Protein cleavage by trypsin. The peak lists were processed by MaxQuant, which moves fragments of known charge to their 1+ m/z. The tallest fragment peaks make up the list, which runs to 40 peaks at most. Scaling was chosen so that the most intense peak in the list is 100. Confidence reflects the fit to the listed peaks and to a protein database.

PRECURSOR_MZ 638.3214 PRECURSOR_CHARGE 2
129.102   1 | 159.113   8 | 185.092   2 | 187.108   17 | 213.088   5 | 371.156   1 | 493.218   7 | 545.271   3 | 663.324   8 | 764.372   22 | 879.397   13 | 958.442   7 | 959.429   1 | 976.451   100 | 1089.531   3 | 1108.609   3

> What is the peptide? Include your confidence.
1) SVIPDTGITC(cam)GR (0.99)

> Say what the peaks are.
493.22: y4
663.32: y6
764.37: y7
879.40: y8
976.45: y9
1089.53: y10
545.27: y10 2+
187.11: b2
958.44: y9-H2O
959.43: y9-NH3
159.11: a2
185.09: int. PD-CO
213.09: int. PD
371.16: int. PDTG